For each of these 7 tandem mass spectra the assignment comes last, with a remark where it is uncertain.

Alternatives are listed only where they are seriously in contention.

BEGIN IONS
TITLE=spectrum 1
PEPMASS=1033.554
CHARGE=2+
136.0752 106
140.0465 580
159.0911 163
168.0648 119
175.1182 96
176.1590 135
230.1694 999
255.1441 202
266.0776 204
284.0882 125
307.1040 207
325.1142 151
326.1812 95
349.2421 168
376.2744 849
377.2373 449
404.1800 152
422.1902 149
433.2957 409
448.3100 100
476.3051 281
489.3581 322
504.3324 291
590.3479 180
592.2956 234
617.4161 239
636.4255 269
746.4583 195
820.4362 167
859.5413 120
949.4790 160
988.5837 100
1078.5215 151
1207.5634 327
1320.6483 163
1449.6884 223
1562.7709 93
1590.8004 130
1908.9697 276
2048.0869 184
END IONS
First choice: [TMT6plex]-FVNTEEEEIELAGK[TMT6plex]
Confidence: almost certain, 99%
From protein: C2 domain-containing protein (NEMVEDRAFT_v1g86315, A7RLZ1); Cleavage: one end was not made by the enzyme
Ion assignments: 230.1694 -> intact tag | 376.2744 -> y_1 | 377.2373 -> b_1 | 433.2957 -> y_2 | 1207.5634 -> b_8 | 504.3324 -> y_3 | 476.3051 -> b_2 | 617.4161 -> y_4 | 1449.6884 -> b_10 | 746.4583 -> y_5 | 590.3479 -> b_3 | 349.2421 -> a_1 | 820.4362 -> b_5 | 1320.6483 -> b_9 | 949.4790 -> b_6 | 1078.5215 -> b_7 | 1590.8004 -> y_12 | 859.5413 -> y_6 | 448.3100 -> a_2 | 988.5837 -> y_7 | 1562.7709 -> b_11

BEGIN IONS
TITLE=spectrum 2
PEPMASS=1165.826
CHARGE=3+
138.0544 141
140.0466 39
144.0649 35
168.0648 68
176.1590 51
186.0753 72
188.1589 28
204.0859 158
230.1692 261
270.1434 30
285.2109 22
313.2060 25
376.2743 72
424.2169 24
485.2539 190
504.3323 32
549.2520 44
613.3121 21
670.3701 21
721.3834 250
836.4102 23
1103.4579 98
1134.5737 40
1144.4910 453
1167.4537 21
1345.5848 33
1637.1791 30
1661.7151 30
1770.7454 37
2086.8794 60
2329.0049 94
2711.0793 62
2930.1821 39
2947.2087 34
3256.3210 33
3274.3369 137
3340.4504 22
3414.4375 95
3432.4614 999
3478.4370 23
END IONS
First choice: [TMT6plex]-M[Oxidation]GDQC[Carbamidomethyl]QSDIEC[Carbamidomethyl]RPNQQC[Carbamidomethyl]C[Carbamidomethyl]FN[Deamidated]GC[Carbamidomethyl]QK[TMT6plex]
Confidence: highly likely, 90%
From protein: WAP domain-containing protein (NEMVEDRAFT_v1g113727, A7SCV5)
Ion assignments: 1144.4910 -> precursor-64^3 | 230.1692 -> intact tag | 721.3834 -> y_4 | 485.2539 -> b_3-64 | 1103.4579 -> b_8-64 | 2329.0049 -> y_16 | 376.2743 -> y_1 | 2711.0793 -> b_20-64 | 2086.8794 -> y_14 | 549.2520 -> b_3 | 2930.1821 -> y_21-17 | 1770.7454 -> y_12 | 2947.2087 -> y_21 | 1345.5848 -> b_10-64 | 504.3323 -> y_2 | 1661.7151 -> b_12-64 | 836.4102 -> y_5 | 1167.4537 -> b_8 | 613.3121 -> b_4-64

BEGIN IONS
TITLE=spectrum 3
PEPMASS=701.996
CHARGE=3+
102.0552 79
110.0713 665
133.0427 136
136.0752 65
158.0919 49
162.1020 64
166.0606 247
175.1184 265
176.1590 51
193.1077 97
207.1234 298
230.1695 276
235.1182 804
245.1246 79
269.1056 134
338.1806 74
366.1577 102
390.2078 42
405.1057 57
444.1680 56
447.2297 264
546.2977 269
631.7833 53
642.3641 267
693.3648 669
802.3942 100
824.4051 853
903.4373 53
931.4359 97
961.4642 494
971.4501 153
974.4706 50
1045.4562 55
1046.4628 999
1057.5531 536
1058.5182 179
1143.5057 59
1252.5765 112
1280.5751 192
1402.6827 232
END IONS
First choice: [TMT6plex]-PSDIC[Carbamidomethyl]EDPHMFVGGASR
Confidence: almost certain, 99%
From protein: Uncharacterized protein (NEMVEDRAFT_v1g243450, A7S7W7)
Ion assignments: 1046.4628 -> b_7 | 824.4051 -> y_8 | 235.1182 -> int PH | 693.3648 -> y_7 | 110.0713 -> imm. H | 961.4642 -> y_9 | 207.1234 -> int PH-28 | 230.1695 -> intact tag | 546.2977 -> y_6 | 642.3641 -> b_4 | 175.1184 -> y_1 | 447.2297 -> y_5 | 1280.5751 -> b_9 | 1058.5182 -> y_10 | 133.0427 -> imm. C(cam) | 269.1056 -> int HM | 1252.5765 -> a_9 | 366.1577 -> int PHM | 802.3942 -> b_5 | 931.4359 -> b_6 | 102.0552 -> imm. E | 245.1246 -> y_2-17 | 338.1806 -> y_7-18^2 | 1143.5057 -> b_8 | 405.1057 -> int C[Carbamidomethyl]ED | 631.7833 -> b_9-18^2 | 903.4373 -> a_6 | 158.0919 -> y_1-17 | 390.2078 -> y_4

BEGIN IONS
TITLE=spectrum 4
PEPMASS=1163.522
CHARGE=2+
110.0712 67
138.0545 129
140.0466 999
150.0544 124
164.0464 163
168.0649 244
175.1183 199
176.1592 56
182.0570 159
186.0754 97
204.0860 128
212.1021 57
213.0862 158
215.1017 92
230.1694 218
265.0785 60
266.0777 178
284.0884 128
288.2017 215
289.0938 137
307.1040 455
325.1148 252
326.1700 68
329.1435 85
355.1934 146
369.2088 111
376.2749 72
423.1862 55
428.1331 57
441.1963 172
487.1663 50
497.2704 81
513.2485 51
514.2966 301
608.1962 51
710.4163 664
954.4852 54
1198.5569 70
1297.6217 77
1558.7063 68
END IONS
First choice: VDNPDLDMEVEDEDPVPEIR
Confidence: highly likely, 90%
From protein: vesicle-fusing ATPase (NEMVEDRAFT_v1g190325, A7SJ61)
Ion assignments: 710.4163 -> y_6 | 514.2966 -> y_4 | 288.2017 -> y_2 | 175.1183 -> y_1 | 441.1963 -> int PDLD | 215.1017 -> b_2 | 329.1435 -> b_3 | 497.2704 -> y_4-17 | 1297.6217 -> y_11 | 1198.5569 -> y_10 | 326.1700 -> int PDL | 954.4852 -> y_8

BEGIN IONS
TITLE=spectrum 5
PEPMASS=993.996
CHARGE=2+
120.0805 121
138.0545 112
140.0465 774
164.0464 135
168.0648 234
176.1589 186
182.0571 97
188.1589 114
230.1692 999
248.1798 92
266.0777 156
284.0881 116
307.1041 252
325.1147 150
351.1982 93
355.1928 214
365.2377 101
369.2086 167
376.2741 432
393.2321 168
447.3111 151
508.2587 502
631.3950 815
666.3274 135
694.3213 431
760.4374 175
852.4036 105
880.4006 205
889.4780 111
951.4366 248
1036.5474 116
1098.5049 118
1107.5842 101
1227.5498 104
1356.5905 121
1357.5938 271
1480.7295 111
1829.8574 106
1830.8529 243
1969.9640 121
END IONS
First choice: not identified

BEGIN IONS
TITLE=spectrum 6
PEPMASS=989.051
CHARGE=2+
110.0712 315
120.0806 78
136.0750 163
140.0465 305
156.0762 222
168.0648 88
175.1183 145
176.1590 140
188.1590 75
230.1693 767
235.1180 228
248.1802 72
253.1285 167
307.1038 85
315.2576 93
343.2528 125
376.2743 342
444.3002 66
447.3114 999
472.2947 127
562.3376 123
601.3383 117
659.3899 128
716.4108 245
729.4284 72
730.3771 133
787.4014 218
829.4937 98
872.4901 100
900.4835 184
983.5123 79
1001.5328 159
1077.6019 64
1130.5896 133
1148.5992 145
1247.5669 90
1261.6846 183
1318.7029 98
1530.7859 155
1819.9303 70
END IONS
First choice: [TMT6plex]-LEEEGITFIGPN[Deamidated]AK[TMT6plex]
Confidence: almost certain, 99%
From protein: Propionyl-CoA carboxylase alpha chain, mitochondrial (NEMVEDRAFT_v1g171935, A7SLP5)
Ion assignments: 447.3114 -> y_2 | 230.1693 -> intact tag | 376.2743 -> y_1 | 716.4108 -> y_5 | 787.4014 -> b_5 | 900.4835 -> b_6 | 1261.6846 -> b_9 | 1001.5328 -> b_7 | 1530.7859 -> b_12 | 1148.5992 -> b_8 | 1130.5896 -> b_8-18 | 730.3771 -> b_4 | 659.3899 -> y_4 | 472.2947 -> b_2 | 343.2528 -> b_1 | 562.3376 -> y_3 | 601.3383 -> b_3 | 872.4901 -> a_6 | 1318.7029 -> b_10 | 829.4937 -> y_6 | 315.2576 -> a_1 | 983.5123 -> b_7-18 | 120.0806 -> imm. F | 444.3002 -> a_2 | 1077.6019 -> y_8

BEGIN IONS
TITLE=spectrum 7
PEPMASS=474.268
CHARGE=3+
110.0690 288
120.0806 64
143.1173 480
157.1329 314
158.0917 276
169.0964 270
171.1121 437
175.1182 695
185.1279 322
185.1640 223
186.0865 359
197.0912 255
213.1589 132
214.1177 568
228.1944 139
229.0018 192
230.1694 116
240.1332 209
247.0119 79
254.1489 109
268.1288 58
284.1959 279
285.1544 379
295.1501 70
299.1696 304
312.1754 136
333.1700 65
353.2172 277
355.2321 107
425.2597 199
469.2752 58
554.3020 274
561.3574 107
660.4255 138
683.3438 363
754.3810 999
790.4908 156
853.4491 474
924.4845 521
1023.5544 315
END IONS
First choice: VNAIVAVAEELHR
Confidence: almost certain, 99%
From protein: Spectrin beta chain (NEMVEDRAFT_v1g165235, A7S1C0)
Ion assignments: 754.3810 -> y_6 | 175.1182 -> y_1 | 214.1177 -> b_2 | 924.4845 -> y_8 | 143.1173 -> int VA-28 | 853.4491 -> y_7 | 171.1121 -> int VA | 285.1544 -> b_3 | 683.3438 -> y_5 | 186.0865 -> int NA | 185.1279 -> int AI | 1023.5544 -> y_9 | 157.1329 -> int AI-28 | 299.1696 -> int NAI | 110.0690 -> imm. H | 284.1959 -> int AIV | 158.0917 -> y_1-17 | 554.3020 -> y_4 | 197.0912 -> b_2-17 | 185.1640 -> int IV-28 | 425.2597 -> y_3 | 312.1754 -> y_2 | 213.1589 -> int IV | 355.2321 -> int AIVA | 295.1501 -> y_2-17 | 333.1700 -> y_5-18^2 | 268.1288 -> b_3-17

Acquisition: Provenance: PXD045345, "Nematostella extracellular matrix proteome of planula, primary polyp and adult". Biological source: Nematostella vectensis. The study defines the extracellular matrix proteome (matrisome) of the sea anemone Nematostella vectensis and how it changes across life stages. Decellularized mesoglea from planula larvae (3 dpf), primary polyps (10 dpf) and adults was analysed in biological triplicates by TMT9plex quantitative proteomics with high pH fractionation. Peptides were generated by digestion with trypsin. Measurements were performed with Q Exactive as the instrument.